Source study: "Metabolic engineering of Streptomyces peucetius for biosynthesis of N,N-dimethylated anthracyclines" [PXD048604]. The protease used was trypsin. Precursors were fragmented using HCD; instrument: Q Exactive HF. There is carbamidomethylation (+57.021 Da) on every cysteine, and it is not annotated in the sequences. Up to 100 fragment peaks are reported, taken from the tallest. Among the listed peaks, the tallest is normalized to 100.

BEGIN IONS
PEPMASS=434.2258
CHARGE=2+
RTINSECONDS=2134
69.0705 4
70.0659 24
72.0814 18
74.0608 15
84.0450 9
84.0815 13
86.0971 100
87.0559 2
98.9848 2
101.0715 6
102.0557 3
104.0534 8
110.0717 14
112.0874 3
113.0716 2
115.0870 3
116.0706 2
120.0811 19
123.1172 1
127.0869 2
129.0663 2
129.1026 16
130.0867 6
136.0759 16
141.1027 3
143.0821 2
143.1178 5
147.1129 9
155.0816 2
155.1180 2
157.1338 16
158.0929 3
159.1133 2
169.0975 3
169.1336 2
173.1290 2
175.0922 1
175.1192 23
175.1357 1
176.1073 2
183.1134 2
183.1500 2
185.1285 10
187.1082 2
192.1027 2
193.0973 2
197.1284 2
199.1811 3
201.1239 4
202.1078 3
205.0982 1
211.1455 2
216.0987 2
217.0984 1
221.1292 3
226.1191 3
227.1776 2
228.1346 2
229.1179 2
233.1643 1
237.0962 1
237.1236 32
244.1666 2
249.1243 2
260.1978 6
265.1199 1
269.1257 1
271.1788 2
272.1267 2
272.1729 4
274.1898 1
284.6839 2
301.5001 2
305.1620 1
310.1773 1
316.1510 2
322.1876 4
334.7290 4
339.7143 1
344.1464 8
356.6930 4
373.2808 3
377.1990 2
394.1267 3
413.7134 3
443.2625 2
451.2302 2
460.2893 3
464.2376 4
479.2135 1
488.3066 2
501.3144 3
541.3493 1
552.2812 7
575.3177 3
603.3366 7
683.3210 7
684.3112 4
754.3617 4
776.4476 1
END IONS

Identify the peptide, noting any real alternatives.
IAMTFER
Match confidence: good, 95%
Other contenders: -

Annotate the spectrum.
86.0971: imm(L/I); 175.1192: y1; 120.0811: imm(F); 157.1338: a2; 74.0608: imm(T); 185.1285: b2; 84.0450: imm(E-H2O); 104.0534: imm(M); 683.3210: y5; 552.2812: y4; 754.3617: y6; 112.0874: imm(R-NH3); 158.0929: y1-NH3; 102.0557: imm(E); 451.2302: y3

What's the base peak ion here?
Peak at m/z 86.0971, assigned imm(L/I): the immonium ion of leucine or isoleucine.

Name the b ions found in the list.
b2.

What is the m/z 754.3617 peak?
m/z 754.3617: y6, the last 6 residues (AMTFER), charge 1+.

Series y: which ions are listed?
y1, y3, y4, y5 and y6.